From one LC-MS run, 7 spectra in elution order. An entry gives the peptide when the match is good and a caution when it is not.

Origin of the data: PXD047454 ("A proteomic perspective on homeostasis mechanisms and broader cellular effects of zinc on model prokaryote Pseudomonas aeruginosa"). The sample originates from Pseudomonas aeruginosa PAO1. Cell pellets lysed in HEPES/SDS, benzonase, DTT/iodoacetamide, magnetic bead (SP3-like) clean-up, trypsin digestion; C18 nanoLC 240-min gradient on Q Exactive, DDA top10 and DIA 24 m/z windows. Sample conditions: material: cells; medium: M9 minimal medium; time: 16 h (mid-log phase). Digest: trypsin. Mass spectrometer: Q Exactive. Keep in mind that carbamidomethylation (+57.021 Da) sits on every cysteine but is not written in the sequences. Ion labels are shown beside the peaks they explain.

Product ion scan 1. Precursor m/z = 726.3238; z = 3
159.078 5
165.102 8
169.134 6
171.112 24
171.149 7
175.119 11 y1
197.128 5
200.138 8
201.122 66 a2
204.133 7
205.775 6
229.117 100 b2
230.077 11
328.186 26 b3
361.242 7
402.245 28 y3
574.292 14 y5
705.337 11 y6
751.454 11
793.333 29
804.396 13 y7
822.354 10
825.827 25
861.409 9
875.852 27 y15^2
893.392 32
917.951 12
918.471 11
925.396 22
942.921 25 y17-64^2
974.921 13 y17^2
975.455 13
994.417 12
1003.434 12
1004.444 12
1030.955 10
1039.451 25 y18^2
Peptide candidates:
  VEVVTPEDYM(ox)GDVMGDLNR, carrying a sodium ion in place of a proton (+21.982 Da) at an undetermined site (confidence 90%)
Precursor neutral mass: 2175.950 Da

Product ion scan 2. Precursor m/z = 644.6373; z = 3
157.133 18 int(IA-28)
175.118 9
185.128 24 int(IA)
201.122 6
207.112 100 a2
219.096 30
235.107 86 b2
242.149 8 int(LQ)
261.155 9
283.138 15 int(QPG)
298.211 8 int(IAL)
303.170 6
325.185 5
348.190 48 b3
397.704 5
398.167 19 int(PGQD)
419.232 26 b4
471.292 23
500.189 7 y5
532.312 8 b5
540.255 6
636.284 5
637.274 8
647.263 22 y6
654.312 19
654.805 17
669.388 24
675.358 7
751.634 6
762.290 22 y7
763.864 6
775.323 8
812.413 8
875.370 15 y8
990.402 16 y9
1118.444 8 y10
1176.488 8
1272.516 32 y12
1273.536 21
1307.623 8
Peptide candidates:
  AYIALQPGQDLDFATSAE with a sodium ion in place of a proton (+21.982 Da); the site is not settled (confidence 90%)
Protein's organism: Pseudomonas aeruginosa
Precursor neutral mass: 1930.890 Da

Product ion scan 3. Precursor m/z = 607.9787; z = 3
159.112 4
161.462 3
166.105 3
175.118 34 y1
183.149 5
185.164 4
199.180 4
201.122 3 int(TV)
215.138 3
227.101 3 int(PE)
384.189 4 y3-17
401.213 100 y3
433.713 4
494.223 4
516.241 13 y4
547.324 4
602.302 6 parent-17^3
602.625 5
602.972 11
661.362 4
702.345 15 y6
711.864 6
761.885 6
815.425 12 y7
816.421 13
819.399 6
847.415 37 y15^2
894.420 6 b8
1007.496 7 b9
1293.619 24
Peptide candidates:
  KGDELETVILSVDPER with a sodium ion in place of a proton (+21.982 Da); the site is not settled (confidence 40%)
Precursor neutral mass: 1820.914 Da

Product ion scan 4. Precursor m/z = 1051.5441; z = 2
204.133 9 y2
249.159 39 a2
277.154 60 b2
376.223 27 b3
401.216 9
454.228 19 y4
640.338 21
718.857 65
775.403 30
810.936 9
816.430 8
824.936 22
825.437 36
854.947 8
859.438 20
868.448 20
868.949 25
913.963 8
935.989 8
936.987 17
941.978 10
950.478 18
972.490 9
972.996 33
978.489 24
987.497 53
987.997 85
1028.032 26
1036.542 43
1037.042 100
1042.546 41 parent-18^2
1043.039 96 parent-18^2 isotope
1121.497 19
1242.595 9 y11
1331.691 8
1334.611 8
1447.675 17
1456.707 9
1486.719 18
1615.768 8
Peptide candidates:
  YLVLQGVSPAQLELVSYGK with a calcium ion in place of two protons (+37.947 Da); the site is not settled (confidence 40%)
Precursor neutral mass: 2101.074 Da

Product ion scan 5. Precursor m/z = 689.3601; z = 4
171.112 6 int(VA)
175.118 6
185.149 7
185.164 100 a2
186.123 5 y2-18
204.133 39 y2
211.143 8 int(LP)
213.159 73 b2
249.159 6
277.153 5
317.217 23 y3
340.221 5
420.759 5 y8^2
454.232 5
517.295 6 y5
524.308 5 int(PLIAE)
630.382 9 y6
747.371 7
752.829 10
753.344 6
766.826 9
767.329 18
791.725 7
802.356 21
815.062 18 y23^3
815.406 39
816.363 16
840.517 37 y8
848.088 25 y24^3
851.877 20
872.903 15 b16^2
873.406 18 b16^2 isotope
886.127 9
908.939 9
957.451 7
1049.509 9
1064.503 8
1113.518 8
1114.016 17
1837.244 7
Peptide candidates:
  VLVADNAAYAHQLPENVAPLIAELGK plus a potassium ion in place of a proton (+37.956 Da), site not determined (confidence 40%)
Precursor neutral mass: 2753.411 Da

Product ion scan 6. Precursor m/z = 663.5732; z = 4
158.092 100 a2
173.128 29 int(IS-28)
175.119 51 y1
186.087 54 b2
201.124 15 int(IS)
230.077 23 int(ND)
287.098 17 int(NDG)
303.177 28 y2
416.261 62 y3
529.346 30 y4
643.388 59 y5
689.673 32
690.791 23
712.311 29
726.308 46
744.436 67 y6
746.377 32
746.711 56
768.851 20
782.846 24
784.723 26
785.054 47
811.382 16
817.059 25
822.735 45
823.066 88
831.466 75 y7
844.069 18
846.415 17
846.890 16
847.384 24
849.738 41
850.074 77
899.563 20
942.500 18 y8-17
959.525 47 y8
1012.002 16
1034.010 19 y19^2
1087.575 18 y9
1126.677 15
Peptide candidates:
  NANDGISLAQTAEGALQQSTNILQR + a calcium ion in place of two protons (+37.947 Da) (site open) (confidence 40%)
Precursor neutral mass: 2650.264 Da

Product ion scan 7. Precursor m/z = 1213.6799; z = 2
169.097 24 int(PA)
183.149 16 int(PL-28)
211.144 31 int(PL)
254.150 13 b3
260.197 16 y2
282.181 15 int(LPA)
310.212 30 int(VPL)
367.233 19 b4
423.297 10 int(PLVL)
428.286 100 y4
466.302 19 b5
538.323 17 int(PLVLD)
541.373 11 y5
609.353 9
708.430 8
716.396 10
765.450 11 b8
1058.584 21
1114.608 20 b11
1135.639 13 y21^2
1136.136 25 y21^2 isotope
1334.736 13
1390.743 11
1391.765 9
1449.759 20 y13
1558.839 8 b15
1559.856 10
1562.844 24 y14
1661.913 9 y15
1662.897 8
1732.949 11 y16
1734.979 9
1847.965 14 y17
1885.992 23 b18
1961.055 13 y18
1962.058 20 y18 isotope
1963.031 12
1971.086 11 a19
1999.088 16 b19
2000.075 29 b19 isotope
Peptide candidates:
  GVPLVLDAVIDYLPAPTEIPAIK, carrying a sodium ion in place of a proton (+21.982 Da) at an undetermined site (confidence 90%)
Protein's organism: Pseudomonas aeruginosa
Precursor neutral mass: 2425.345 Da